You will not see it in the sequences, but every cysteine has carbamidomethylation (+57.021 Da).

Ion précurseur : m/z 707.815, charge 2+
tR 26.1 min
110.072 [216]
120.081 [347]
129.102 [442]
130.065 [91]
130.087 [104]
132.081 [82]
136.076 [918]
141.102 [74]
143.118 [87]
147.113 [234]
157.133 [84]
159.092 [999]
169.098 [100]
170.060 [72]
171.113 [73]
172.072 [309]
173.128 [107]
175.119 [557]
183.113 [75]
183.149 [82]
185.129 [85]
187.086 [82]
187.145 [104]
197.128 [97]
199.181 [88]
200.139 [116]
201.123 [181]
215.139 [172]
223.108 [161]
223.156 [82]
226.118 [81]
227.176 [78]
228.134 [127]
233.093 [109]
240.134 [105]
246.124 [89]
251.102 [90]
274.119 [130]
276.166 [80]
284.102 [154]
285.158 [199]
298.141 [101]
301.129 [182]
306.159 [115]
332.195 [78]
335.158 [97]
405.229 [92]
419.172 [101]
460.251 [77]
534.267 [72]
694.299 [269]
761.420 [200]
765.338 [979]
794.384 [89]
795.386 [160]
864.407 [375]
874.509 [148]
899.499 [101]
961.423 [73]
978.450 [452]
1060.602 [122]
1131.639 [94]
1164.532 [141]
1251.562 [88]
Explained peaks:
175.119  y1
306.159  y2
405.229  y3
534.267  y4
694.299  y5
765.338  y6
864.407  y7
978.450  y8
1164.532  y9
1251.562  y10
251.102  b2
961.423  y8-NH3
233.093  b2-H2O
419.172  b3-H2O
223.108  a2
143.118  int. VA-CO
171.113  int. VA
246.124  int. SW-CO
274.119  int. SW
285.158  int. NVA
301.129  int. WN
136.076  immonium Y
159.092  immonium W
Peptide: YSWNVACEVMR - 99%
Modifications: only the fixed ones | Elemental formula: C61H91N17O18S2 | Calculated monoisotopic mass: 1413.6169 Da | Intensity explained: 54% | Bonds covered: 10 of 10 | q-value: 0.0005 | Observed mass: 1413.615 Da | Order not fixed by the main ion series: none

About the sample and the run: Proteolysis was carried out with trypsin. The data come from Q Exactive.